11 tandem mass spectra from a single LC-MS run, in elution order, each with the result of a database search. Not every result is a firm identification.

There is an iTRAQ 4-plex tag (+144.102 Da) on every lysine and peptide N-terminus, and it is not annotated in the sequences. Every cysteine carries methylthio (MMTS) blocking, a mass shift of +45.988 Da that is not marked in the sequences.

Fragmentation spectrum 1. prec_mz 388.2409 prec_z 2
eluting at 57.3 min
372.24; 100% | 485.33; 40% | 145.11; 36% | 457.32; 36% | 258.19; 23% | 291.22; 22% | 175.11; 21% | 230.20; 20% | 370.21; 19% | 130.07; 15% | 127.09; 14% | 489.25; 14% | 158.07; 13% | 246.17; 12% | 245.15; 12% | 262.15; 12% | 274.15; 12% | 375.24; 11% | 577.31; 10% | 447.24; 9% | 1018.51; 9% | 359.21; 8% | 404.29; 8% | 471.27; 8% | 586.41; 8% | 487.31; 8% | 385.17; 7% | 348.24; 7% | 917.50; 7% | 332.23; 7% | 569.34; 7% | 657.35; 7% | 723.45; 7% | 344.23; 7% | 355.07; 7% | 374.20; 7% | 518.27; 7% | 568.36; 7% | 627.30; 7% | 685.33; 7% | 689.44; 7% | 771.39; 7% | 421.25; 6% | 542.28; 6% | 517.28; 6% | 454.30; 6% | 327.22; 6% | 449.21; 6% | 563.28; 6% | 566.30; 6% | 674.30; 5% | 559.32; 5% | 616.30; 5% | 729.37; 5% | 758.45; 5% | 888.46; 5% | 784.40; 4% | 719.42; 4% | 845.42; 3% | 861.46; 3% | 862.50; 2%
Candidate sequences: unknown

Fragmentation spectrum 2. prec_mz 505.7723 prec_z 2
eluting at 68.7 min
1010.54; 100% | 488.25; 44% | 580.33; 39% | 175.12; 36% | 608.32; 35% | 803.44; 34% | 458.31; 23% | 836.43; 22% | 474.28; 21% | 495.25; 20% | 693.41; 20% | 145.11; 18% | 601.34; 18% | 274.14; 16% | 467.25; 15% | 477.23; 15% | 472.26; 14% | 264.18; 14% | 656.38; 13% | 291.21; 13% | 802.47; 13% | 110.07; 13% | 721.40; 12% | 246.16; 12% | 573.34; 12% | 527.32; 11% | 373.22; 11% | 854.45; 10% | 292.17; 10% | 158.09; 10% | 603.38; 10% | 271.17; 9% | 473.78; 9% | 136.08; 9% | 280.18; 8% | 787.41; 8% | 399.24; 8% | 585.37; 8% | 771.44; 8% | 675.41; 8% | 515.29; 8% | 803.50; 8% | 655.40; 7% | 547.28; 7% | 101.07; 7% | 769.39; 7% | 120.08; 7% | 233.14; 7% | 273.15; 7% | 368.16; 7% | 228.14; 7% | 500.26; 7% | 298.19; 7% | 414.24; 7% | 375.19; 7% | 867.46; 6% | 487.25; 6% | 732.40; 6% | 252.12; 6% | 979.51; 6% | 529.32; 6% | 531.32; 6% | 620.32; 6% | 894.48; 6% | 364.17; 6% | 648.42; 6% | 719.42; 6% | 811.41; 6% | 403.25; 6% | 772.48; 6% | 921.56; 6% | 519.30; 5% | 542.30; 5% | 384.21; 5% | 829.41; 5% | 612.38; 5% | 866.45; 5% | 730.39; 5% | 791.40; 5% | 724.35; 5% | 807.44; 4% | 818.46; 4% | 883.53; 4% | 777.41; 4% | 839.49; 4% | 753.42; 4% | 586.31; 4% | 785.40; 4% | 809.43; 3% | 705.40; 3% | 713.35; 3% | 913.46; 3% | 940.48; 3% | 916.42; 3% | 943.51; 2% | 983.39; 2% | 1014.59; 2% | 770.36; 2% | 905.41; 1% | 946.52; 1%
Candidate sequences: unknown

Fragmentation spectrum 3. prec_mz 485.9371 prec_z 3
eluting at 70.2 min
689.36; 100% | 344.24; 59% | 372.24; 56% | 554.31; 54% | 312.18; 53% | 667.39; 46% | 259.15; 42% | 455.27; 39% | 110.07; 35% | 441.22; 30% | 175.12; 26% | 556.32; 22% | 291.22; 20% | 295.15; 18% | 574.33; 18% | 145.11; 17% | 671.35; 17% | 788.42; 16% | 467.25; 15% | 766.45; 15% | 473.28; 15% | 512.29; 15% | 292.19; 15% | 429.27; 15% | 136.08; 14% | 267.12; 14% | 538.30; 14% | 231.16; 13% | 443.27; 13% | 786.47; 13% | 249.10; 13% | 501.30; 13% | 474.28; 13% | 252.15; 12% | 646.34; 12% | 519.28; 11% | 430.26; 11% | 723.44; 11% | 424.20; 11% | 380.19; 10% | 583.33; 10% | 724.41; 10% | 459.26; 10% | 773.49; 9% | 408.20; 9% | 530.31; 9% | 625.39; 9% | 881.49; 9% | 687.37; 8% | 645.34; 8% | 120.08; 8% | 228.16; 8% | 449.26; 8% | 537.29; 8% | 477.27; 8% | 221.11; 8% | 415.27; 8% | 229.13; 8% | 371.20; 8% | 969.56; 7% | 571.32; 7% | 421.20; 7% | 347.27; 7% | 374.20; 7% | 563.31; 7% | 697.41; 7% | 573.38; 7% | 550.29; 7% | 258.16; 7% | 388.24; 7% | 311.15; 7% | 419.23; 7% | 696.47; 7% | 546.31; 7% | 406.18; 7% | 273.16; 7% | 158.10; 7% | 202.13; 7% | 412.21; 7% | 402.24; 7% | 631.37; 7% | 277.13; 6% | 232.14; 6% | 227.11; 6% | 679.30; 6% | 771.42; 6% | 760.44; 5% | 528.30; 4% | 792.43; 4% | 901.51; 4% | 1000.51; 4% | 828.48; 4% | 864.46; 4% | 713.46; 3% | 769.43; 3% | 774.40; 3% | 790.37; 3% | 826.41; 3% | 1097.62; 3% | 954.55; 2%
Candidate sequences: {"GGITTDVLIEHR via the M+1 peak": "90%"}
Molecular formula: C60[13C]3H107N18[15N]O20
Bond coverage: 11 of 11
Peak annotations: 110.07 is imm(H), 175.12 is y_1, 202.13 is b_1, 221.11 is y_3 2+, 231.16 is a_2, 259.15 is b_2, 295.15 is y_2-NH3, 312.18 is y_2, 344.24 is a_3, 372.24 is b_3, 380.19 is int IEH, 424.20 is y_3-NH3, 441.22 is y_3, 455.27 is b_4-H2O, 473.28 is b_4, 554.31 is y_4, 556.32 is b_5-H2O, 574.33 is b_5, 667.39 is y_5, 671.35 is b_6-H2O, 689.36 is b_6, 766.45 is y_6, 788.42 is b_7, 864.46 is y_7-NH3, 881.49 is y_7, 901.51 is b_8

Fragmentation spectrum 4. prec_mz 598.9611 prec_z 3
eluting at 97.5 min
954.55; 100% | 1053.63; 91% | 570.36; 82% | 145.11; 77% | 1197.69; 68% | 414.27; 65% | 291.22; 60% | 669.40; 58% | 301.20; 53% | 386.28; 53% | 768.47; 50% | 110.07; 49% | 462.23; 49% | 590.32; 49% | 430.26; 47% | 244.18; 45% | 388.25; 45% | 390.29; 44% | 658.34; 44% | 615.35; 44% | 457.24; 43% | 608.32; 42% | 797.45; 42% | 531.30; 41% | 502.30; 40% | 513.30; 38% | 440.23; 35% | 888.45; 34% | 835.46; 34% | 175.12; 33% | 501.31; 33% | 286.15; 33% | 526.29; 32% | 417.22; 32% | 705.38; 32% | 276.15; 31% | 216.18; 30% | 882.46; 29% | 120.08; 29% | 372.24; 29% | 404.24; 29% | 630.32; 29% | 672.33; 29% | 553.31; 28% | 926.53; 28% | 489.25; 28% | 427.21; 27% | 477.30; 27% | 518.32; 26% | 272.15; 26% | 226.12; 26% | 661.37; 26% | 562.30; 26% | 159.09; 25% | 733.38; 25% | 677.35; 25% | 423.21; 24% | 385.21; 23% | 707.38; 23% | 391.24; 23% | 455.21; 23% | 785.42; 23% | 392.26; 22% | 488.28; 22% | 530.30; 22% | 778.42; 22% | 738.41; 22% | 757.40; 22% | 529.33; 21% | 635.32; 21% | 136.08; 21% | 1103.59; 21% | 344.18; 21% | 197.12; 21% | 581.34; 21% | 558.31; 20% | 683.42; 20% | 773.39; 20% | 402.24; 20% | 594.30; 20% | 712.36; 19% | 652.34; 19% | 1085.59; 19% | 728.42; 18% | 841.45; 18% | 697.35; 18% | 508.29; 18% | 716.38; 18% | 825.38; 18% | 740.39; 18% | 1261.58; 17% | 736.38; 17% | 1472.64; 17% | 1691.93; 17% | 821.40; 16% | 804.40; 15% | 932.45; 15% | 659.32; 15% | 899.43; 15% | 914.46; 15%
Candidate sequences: no confident match

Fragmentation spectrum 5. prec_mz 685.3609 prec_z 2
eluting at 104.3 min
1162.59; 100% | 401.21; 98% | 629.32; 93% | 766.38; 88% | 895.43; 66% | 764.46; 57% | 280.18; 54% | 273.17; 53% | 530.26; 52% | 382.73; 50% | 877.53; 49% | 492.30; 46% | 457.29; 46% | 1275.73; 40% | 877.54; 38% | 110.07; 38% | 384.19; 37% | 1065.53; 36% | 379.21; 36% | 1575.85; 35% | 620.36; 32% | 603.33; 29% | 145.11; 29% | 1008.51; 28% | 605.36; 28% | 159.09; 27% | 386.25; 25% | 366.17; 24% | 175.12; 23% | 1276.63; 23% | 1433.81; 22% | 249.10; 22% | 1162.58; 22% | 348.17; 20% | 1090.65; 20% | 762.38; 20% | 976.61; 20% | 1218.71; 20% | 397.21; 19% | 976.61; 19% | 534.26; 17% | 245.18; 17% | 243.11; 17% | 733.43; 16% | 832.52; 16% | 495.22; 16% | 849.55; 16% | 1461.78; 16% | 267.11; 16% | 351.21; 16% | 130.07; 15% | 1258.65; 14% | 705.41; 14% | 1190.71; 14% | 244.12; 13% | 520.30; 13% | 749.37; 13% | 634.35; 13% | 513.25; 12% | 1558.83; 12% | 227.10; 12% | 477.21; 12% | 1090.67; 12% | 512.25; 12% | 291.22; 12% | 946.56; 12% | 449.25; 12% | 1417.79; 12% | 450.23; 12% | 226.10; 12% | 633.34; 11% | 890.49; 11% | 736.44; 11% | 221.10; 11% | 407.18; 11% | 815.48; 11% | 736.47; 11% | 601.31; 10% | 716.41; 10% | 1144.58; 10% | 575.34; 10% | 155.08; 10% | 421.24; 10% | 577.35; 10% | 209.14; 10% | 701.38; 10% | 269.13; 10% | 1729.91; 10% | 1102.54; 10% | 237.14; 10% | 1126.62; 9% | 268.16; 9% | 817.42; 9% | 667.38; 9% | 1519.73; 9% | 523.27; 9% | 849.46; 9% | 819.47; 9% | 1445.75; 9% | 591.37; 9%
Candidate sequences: unidentified

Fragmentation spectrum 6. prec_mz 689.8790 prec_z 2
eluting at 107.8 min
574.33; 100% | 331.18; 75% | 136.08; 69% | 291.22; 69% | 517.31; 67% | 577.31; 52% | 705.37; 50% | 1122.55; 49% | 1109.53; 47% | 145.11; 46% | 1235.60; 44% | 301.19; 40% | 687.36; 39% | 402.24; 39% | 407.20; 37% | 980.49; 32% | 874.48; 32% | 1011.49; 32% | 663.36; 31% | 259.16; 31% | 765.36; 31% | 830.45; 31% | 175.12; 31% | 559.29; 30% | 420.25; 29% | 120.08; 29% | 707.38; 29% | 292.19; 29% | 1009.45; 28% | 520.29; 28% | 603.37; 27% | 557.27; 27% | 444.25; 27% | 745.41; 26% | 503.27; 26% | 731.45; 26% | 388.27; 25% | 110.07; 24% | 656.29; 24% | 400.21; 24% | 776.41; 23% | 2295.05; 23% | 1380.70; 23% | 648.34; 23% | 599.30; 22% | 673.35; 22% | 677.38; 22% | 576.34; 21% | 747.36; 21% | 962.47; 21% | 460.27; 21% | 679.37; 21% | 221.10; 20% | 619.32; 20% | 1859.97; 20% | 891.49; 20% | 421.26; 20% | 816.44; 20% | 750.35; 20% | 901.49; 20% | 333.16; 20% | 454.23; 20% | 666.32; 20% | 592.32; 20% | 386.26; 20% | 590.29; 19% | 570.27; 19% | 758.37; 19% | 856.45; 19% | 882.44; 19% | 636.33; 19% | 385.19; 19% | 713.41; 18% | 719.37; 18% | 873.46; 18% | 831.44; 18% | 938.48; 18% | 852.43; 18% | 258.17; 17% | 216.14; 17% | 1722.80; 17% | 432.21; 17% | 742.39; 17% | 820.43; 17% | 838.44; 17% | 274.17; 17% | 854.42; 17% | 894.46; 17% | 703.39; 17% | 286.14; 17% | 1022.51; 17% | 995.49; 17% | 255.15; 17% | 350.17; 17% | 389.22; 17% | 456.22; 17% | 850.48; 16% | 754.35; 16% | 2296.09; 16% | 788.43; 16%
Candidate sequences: not identified

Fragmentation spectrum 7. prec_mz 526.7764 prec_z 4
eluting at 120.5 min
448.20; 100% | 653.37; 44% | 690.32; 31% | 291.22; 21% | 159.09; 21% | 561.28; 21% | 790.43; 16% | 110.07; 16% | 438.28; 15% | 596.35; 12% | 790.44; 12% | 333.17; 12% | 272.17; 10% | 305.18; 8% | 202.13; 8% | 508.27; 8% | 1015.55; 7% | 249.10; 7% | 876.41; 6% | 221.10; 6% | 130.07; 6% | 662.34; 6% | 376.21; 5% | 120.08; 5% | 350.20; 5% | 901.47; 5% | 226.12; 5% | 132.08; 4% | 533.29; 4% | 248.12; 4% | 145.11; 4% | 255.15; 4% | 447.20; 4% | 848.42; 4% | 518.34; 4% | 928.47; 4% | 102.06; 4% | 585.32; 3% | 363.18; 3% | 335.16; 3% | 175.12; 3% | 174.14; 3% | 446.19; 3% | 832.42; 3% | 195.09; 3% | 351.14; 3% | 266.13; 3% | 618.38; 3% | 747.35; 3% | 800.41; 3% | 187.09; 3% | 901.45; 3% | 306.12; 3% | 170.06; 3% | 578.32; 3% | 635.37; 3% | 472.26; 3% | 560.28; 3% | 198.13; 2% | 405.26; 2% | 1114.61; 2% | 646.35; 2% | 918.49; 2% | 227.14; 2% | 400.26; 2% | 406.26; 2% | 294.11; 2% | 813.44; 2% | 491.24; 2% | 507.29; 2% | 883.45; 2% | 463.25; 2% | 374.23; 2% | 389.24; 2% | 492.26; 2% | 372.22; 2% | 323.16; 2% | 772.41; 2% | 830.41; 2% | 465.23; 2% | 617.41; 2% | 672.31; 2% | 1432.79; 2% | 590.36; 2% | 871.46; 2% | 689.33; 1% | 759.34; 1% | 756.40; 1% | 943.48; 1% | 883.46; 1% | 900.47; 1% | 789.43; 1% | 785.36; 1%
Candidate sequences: none found

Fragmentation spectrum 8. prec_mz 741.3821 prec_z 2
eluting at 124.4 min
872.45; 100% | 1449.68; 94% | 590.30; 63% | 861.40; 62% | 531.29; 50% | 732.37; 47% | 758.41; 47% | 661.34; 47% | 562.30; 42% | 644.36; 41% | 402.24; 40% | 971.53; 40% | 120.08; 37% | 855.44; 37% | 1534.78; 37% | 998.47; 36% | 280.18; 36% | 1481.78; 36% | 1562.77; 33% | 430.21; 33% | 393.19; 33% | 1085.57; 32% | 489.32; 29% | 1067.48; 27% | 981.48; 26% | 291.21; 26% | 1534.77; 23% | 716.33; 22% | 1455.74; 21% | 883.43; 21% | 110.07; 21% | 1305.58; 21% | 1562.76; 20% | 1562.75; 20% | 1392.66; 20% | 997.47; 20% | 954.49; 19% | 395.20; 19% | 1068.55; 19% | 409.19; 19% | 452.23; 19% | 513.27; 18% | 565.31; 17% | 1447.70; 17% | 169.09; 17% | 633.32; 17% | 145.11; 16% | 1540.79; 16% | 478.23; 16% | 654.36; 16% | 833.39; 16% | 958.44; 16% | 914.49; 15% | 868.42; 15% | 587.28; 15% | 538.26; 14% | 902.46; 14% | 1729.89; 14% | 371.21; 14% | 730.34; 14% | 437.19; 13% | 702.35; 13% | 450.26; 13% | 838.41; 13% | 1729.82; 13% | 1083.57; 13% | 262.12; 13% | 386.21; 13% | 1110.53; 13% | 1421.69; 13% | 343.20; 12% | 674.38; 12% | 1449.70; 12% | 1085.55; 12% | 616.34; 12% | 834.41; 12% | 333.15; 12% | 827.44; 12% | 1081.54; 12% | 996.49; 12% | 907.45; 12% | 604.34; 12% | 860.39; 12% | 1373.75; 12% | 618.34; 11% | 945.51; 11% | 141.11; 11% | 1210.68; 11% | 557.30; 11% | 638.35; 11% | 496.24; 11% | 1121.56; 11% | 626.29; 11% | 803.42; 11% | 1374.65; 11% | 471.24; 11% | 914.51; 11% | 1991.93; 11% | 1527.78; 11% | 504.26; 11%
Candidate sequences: {"EGGIEVMGGFSVR": "30%", "something else": "70%"}
Peak annotations: 120.08 is imm(F), 565.31 is y_5, 732.37 is precursor-H2O 2+, 834.41 is y_8-H2O, 981.48 is y_9, 1121.56 is b_10

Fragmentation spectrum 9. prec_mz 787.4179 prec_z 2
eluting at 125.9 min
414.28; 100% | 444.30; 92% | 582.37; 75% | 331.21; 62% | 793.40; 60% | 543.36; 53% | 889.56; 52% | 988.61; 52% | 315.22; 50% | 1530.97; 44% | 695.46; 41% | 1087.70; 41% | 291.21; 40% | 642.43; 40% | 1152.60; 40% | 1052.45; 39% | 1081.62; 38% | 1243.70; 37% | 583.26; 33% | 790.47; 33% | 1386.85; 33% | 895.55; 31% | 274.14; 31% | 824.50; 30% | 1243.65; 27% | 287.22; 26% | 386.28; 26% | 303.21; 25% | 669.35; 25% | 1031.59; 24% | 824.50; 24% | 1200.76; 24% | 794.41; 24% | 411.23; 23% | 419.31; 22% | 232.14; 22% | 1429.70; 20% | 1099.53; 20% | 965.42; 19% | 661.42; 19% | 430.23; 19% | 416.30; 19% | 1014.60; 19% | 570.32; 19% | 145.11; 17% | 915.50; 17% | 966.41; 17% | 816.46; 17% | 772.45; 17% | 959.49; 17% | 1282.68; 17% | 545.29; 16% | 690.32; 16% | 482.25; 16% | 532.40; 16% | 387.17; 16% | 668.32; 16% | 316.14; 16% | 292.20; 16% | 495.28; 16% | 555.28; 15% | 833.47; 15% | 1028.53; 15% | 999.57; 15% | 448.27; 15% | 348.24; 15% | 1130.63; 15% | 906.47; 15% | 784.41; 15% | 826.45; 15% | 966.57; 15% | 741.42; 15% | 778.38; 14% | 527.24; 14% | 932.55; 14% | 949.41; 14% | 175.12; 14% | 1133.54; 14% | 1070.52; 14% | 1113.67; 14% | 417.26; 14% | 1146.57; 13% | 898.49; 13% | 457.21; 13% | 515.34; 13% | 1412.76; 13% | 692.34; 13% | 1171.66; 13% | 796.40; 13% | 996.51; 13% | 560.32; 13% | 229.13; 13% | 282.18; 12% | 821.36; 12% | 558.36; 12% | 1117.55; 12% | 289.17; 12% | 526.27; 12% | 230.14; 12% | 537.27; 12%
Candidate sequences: unidentified

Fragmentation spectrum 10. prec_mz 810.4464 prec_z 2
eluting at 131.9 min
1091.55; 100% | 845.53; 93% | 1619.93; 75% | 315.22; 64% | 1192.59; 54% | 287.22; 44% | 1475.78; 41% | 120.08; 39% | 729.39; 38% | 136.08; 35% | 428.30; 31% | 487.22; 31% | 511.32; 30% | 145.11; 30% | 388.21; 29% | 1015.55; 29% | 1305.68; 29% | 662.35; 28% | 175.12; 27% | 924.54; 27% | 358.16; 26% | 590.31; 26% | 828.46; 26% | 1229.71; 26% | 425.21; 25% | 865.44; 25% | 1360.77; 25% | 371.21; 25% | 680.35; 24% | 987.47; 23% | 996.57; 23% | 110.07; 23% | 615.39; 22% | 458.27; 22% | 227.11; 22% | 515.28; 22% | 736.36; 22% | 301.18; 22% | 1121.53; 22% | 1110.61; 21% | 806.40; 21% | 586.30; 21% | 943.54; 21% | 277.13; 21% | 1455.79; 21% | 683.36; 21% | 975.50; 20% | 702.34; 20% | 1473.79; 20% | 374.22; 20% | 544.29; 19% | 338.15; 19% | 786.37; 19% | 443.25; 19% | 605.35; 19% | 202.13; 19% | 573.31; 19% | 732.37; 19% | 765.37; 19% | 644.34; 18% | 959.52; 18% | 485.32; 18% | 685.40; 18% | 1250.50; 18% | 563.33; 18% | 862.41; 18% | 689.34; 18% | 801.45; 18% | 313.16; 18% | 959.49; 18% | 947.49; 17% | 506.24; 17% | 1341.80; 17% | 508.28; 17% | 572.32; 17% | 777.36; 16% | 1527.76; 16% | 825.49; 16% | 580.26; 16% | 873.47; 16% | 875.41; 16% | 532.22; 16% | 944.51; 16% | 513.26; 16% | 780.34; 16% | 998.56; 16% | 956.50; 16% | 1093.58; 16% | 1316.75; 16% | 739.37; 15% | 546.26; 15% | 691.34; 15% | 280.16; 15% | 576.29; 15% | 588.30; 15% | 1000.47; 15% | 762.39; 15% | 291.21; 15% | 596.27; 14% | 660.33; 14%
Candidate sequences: {"GIITPEMEFVAIR": "60%", "something else": "40%"}
Peak annotations: 120.08 is imm(F), 175.12 is y_1, 202.13 is b_1, 287.22 is a_2, 315.22 is b_2, 428.30 is b_3, 588.30 is y_10-NH3 2+, 644.34 is y_11-H2O 2+, 801.45 is precursor-H2O 2+, 1015.55 is b_8, 1091.55 is y_9, 1192.59 is y_10, 1305.68 is y_11

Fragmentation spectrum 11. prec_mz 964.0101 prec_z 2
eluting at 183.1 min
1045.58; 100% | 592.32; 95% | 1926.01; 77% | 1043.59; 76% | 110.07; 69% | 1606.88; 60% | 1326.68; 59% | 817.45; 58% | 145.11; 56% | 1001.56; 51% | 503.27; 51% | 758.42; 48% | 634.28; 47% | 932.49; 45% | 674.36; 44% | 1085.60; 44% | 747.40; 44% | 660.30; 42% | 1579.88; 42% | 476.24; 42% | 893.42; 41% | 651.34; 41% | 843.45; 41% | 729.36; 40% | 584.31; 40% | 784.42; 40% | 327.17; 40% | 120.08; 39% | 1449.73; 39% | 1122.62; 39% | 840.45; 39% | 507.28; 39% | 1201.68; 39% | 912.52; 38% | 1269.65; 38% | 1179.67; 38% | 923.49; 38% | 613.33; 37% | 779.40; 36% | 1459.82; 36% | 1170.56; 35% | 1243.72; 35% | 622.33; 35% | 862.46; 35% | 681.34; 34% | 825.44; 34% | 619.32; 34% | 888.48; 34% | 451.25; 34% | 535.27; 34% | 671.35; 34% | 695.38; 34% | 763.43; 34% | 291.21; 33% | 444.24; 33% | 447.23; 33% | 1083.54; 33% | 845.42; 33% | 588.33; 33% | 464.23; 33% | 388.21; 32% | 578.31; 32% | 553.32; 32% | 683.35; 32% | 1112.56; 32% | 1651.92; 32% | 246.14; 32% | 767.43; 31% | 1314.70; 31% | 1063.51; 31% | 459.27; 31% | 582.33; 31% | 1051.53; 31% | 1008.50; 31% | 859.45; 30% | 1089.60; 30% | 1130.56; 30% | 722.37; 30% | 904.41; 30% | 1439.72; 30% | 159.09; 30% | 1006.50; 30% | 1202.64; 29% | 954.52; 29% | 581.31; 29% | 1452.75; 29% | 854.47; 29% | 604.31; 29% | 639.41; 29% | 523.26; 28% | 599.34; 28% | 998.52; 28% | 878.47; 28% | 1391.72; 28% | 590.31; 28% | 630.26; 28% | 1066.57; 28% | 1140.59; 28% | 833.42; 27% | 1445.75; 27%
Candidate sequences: no confident match

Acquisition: Taxonomy: Acidithiobacillus ferrooxidans ATCC 53993. Conditions of this sample: strain: ATCC 53993; material: cells; itraq mix: control (114), adapted to 100 mM CdSO4 (115), 60 min shock in 75 mM CdSO4 (116). The proteins had been digested by trypsin. Acquisition was done on TripleTOF 5600.